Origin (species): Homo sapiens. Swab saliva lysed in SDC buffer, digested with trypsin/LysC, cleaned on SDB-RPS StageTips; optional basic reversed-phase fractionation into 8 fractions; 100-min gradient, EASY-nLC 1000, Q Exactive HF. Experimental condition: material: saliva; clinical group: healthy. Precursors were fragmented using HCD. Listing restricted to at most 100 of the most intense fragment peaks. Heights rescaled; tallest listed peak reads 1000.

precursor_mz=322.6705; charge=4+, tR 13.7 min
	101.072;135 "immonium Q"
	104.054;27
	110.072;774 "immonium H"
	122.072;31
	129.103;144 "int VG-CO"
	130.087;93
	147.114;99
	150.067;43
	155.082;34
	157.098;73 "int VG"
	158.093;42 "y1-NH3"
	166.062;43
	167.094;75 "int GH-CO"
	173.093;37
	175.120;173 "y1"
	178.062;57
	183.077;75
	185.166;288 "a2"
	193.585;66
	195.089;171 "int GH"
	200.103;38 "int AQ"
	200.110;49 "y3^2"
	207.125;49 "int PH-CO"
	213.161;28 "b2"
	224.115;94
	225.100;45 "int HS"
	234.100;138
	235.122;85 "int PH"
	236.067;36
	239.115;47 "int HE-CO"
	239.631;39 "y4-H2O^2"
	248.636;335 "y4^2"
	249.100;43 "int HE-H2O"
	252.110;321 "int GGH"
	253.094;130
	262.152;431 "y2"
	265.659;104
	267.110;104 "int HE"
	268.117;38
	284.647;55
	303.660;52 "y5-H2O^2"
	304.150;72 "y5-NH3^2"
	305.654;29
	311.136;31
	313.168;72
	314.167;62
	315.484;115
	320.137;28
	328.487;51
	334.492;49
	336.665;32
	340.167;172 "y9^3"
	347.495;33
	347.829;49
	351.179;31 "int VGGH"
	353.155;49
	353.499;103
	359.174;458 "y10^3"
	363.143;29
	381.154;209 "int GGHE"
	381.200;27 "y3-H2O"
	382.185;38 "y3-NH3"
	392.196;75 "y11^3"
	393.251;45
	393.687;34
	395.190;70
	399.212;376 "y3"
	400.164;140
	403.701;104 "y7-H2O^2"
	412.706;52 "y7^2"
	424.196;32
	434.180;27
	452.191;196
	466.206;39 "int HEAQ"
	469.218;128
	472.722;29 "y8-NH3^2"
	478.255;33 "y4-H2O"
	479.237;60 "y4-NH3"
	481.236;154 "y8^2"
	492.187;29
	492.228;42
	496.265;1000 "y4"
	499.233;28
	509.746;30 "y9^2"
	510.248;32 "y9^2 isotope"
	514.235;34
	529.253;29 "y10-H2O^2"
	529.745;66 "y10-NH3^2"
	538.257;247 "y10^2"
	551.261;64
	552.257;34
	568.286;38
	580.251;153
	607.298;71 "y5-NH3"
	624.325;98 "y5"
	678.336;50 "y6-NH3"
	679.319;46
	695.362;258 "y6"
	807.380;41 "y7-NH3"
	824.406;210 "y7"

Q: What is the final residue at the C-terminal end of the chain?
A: R, that is, arginine.

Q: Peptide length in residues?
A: Residues: 12.

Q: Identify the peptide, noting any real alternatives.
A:
  IVGGHEAQPHSR, probability 0.99